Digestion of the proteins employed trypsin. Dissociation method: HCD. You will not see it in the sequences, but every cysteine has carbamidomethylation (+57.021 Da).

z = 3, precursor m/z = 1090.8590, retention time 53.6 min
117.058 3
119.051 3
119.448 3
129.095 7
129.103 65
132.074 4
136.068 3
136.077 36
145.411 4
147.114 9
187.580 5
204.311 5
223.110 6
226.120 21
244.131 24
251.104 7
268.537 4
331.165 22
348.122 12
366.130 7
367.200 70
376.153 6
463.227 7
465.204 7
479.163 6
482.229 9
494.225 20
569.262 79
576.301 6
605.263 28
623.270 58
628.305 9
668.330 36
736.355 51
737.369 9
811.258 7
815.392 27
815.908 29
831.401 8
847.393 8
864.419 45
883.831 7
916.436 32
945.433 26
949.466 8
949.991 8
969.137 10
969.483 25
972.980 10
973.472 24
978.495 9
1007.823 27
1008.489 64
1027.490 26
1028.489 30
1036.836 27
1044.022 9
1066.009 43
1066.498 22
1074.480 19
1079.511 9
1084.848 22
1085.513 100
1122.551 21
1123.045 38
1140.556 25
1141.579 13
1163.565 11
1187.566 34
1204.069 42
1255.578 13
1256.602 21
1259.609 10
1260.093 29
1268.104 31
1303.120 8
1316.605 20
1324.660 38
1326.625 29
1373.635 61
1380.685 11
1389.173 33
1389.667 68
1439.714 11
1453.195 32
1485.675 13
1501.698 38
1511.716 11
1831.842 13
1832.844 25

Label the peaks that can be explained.
147.114: y1 | 367.200: y3 | 482.229: y4 | 569.262: y5 | 668.330: y6 | 831.401: y7 | 945.433: y8 | 1074.480: y9 | 1187.566: y10 | 1316.605: y11 | 1373.635: y12 | 1501.698: y13 | 815.392: y14^2 | 1831.842: y16 | 916.436: y16^2 | 972.980: y17^2 | 1008.489: y18^2 | 1066.009: y19^2 | 1122.551: y20^2 | 1204.069: y21^2 | 1268.104: y22^2 | 1324.660: y23^2 | 1389.173: y24^2 | 1453.195: y25^2 | 251.104: b2 | 366.130: b3 | 494.225: b4 | 623.270: b5 | 736.355: b6 | 864.419: b7 | 1027.490: b8 | 1140.556: b9 | 1255.578: b10 | 628.305: b10^2 | 1326.625: b11 | 1439.714: b12 | 949.466: b16^2 | 1163.565: b20^2 | 129.103: y1-18 | 465.204: y4-17 | 1259.609: y22-17^2 | 348.122: b3-18 | 605.263: b5-18 | 847.393: b7-17 | 969.483: b17-17^2 | 223.110: a2 | 1084.848: parent-18^3 | 244.131: internal DK | 331.165: internal SDK | 136.077: immonium Y | 1028.489: b8+i | 1123.045: y20^2+i | 1389.667: y24^2+i | 1832.844: y16+i

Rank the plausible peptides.
YSDKELQYIDAISN[Deamidated]KQGELENYVSDGYK
ID confidence: secure

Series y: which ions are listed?
y1, y3, y4, y5, y6, y7, y8, y9, y10, y11, y12, y13, y14, y16, y17, y18, y19, y20, y21, y22, y23, y24 and y25.